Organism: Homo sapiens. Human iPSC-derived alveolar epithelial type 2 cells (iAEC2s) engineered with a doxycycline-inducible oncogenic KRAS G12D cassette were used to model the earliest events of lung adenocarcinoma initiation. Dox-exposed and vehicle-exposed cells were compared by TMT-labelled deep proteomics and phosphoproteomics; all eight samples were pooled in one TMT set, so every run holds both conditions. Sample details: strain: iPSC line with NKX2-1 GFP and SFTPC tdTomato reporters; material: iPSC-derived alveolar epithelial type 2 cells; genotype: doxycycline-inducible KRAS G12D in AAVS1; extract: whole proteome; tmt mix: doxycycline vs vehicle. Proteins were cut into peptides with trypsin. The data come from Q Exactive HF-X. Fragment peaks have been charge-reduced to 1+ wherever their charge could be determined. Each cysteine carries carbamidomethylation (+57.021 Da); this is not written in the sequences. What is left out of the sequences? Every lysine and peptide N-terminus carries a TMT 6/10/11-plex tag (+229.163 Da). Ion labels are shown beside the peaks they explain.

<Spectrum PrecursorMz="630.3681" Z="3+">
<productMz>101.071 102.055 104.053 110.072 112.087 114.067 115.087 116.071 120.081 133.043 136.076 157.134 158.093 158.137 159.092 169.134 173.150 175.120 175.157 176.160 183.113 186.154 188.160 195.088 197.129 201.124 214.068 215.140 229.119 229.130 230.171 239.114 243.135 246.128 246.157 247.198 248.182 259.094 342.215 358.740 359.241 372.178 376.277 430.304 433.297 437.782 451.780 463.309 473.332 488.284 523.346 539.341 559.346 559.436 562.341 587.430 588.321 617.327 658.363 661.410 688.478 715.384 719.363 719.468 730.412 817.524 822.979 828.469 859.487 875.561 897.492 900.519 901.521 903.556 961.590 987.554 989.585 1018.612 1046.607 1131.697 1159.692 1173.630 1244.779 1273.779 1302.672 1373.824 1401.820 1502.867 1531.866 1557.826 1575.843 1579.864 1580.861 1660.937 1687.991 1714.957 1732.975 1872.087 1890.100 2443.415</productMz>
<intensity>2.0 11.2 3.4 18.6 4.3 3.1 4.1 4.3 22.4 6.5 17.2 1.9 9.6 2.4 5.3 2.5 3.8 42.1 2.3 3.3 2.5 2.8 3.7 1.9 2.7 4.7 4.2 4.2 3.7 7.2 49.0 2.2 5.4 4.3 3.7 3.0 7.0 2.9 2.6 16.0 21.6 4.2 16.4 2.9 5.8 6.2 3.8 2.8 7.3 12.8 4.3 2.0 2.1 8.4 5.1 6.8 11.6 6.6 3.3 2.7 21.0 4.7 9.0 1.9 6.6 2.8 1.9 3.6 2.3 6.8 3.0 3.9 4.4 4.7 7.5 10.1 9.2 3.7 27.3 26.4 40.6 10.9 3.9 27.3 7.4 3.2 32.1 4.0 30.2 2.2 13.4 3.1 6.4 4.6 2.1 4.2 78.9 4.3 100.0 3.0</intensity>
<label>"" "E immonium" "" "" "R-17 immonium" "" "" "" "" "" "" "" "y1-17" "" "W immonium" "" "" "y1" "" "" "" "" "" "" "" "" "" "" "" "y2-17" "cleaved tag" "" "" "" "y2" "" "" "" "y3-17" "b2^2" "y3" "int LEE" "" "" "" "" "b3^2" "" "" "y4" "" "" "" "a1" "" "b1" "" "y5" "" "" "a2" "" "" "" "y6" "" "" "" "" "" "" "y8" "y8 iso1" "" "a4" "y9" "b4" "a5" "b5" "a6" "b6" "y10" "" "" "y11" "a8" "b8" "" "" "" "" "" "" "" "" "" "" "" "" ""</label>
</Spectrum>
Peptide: KEWSGLLEELAR - firm, 99%
Chemical formula: C80[13C]8H143N19[15N]2O24
Explained intensity: 44%
Taxon: Homo sapiens
Observed mass: 1888.082 Da